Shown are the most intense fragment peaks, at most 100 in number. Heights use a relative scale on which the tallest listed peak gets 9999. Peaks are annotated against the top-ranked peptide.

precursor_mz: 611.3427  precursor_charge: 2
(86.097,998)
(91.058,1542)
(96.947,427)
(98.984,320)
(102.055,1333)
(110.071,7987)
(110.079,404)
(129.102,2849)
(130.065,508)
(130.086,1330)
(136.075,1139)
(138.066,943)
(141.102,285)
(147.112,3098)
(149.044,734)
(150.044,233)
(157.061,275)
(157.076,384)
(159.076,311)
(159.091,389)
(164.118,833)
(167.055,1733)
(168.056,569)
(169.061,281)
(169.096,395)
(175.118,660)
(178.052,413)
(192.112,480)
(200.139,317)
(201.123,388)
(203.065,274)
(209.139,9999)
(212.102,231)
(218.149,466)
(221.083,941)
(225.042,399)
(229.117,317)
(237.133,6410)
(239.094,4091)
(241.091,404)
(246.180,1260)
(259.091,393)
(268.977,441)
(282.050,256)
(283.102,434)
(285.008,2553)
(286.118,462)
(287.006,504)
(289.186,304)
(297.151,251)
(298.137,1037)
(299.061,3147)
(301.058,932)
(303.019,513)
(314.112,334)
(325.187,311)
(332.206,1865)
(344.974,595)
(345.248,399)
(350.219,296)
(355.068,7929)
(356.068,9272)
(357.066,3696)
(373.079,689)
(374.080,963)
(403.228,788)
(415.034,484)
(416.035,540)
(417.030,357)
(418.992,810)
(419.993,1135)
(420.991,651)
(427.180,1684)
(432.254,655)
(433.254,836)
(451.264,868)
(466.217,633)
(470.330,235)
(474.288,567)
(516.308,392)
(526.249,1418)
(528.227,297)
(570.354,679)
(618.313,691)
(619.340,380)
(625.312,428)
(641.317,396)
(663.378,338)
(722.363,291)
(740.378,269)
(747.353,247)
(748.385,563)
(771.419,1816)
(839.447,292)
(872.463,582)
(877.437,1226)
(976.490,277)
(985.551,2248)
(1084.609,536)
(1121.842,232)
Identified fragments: a(2) 209.139; imm H 110.071; b(2) 237.133; y(1) 147.112; y(1)-H2O 129.102; y(9) 985.551; b(3)-H2O 332.206; y(7) 771.419; int PAEE 427.180; int PAEEV 526.249; imm E 102.055; y(1)-NH3 130.086; y(2) 246.180; b(8) 877.437; int PAE 298.137; imm L/I 86.097; b(4) 451.264; b(4)-H2O 433.254; y(8) 872.463; y(4) 474.288; b(7) 748.385; y(10) 1084.609; int PAEEVV 625.312; y(3) 345.248; b(3) 350.219; b(9) 976.490
Interpretation: HVLTPAEEVVK (very strong)
Mods: none
Theoretical neutral mass: 1220.6765 Da
Error: -4.6 ppm
Explained intensity: 44%
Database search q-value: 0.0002
Species: Nitrospira moscoviensis
Measured neutral mass: 1220.671 Da
Order not shown by the fragments: P5-E7

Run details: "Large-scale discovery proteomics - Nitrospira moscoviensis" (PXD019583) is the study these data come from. In terms of species, the sample is from Nitrospira moscoviensis. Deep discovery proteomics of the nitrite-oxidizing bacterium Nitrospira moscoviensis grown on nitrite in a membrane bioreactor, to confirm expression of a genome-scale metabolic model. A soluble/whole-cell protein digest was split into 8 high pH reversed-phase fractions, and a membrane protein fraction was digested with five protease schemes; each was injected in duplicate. Sample conditions: run type: fraction series; strain: M-1; genome: NZ_CP011801.1; material: cells; medium: NOB mineral salts medium with nitrite; setting: membrane bioreactor, steady state; extract: soluble protein fraction, high pH reversed-phase fractionated; fraction: high pH fraction 2. Peptides were generated by digestion with trypsin. Measurements were performed with Q Exactive as the instrument.